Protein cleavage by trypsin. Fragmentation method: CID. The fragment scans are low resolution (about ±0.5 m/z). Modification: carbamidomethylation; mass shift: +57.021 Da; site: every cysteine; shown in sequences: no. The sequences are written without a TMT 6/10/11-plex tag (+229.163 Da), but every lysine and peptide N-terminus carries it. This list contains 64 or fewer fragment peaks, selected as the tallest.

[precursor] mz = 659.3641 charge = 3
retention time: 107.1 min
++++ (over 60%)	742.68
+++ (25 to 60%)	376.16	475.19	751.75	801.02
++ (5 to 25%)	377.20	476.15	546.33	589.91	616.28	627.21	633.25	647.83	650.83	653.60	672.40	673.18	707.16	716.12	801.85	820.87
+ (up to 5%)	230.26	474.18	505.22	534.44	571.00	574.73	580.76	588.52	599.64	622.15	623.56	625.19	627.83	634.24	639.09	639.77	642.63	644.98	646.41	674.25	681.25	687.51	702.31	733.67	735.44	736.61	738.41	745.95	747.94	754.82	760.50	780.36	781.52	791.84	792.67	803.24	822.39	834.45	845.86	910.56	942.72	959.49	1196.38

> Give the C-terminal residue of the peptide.
Lysine, symbol K.

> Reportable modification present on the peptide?
Modifications to report: none.

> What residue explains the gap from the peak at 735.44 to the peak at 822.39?
A gap of 86.95 fits serine (S), residue mass 87.03.

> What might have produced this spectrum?
QTYLSSGTEFSAVK
Chance of being right: 99%

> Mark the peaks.
ion	m/z
y1	376.16
y2	475.19
y3	546.33
y4	633.25
y5	780.36
b3	622.15
b4	735.44
b5	822.39
b9	1196.38
b10^2	672.40
b11^2	716.12
b12^2	751.75
b13^2	801.02
y4-NH3	616.28
b9-H2O^2	589.91
b12-H2O^2	742.68
precursor-H2O^3	653.60
y1+i	377.20
y2+i	476.15
y4+i	634.24

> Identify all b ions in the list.
b3, b4, b5, b9, b10, b11, b12 and b13.

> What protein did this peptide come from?
Contactin-associated protein-like 4 (Cntnap4, Q99P47, Mus musculus), residues 1128 to 1141.